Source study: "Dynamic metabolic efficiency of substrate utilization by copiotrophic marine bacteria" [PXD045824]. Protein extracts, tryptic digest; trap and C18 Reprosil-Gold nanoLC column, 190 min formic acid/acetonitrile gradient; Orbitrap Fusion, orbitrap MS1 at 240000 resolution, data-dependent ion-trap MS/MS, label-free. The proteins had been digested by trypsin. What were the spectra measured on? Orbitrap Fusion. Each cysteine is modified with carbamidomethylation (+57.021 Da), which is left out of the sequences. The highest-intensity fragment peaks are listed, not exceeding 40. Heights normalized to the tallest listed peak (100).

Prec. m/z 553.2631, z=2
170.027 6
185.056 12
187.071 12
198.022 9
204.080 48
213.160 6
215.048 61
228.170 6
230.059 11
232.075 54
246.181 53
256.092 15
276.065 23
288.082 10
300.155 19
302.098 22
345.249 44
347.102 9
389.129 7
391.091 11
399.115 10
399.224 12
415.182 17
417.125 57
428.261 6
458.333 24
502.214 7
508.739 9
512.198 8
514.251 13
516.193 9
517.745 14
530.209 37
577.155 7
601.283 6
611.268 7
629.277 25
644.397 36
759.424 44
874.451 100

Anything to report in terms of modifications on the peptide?
No, nothing to report.

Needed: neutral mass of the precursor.
1104.512 Da = 2 × (m/z − 1.00728).

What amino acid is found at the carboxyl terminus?
The residue is lysine (K).

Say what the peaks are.
246.181 → y2
345.249 → y3
458.333 → y4
644.397 → y6
759.424 → y7
874.451 → y8
517.745 → y9^2
232.075 → b2
347.102 → b3
228.170 → y2-H2O
508.739 → y9-H2O^2
204.080 → a2
187.071 → internal GE
213.160 → internal IV
276.065 → internal CD
288.082 → internal DDG
300.155 → internal GEI
302.098 → internal DGE
391.091 → internal CDD
399.224 → internal GEIV
415.182 → internal DGEI
417.125 → internal DDGE

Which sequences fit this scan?
ACDDGEIVVK (firm, 99%)

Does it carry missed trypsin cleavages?
No missed cleavages.

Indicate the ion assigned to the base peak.
Assignment for m/z 874.451: y8, i.e. the last 8 residues (DDGEIVVK), charge 1+.

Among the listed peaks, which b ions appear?
b2 and b3.